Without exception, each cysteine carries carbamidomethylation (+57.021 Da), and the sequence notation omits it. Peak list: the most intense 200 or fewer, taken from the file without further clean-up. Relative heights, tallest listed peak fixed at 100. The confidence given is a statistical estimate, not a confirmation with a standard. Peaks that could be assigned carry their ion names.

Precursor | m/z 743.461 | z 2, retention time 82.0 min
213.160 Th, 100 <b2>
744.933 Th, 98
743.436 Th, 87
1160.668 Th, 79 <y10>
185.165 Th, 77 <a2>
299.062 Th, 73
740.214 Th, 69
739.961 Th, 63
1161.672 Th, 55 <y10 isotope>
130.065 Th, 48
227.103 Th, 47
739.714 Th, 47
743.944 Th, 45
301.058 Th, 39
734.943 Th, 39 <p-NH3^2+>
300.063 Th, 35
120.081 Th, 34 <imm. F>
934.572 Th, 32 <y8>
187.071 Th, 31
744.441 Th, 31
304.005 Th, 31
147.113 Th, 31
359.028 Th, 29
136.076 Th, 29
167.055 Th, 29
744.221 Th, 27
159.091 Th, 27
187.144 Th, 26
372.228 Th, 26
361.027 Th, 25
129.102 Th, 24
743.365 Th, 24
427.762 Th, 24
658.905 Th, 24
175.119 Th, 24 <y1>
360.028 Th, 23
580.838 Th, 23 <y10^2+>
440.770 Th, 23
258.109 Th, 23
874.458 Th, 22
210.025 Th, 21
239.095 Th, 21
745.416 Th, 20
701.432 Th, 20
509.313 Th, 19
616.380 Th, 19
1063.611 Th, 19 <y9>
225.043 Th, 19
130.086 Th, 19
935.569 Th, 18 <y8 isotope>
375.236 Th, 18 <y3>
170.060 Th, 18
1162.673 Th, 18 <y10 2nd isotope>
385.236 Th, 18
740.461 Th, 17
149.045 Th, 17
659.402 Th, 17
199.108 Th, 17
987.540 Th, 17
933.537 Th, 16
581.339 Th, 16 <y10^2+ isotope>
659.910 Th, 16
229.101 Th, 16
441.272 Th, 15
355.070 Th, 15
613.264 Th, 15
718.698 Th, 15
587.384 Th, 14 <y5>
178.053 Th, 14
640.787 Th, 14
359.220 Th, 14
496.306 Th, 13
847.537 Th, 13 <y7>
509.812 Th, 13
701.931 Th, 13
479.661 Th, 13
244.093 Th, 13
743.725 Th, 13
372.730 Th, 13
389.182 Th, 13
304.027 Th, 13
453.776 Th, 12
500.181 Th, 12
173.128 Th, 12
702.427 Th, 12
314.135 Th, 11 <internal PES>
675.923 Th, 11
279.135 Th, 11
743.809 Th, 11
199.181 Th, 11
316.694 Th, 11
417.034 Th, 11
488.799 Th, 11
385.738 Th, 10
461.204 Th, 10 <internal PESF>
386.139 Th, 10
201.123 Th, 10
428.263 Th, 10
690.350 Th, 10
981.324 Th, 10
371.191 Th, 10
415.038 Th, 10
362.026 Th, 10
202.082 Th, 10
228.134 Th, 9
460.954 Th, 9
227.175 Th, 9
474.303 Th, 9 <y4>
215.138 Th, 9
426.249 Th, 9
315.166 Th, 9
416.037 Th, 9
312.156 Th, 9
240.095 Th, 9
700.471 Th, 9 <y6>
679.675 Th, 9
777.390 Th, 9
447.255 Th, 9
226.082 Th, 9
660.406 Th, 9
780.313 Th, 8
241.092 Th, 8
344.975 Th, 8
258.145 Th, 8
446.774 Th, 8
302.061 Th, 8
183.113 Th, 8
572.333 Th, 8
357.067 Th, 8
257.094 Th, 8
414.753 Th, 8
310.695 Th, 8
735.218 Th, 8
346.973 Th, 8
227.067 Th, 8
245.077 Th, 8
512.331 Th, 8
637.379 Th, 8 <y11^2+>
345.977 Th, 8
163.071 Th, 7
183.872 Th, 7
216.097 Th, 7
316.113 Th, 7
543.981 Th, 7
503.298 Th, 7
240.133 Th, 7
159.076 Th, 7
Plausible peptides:
  VLLPESFLIVTVR [strong]
Modifications: none
Share of listed intensity explained: 22%
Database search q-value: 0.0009
From protein: NACHT, LRR and PYD domains-containing protein 5 (NLRP5, P59047)
Residues the ladder does not order: V1-L2, T11-V12

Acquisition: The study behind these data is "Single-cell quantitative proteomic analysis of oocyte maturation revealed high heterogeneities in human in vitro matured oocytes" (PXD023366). This one is from Homo sapiens. Experimental condition: material: oocyte (single cell); time: metaphase II; treatment: in vitro maturation. Protease for the digest: trypsin. MS/MS on Q Exactive HF, fragmentation by HCD.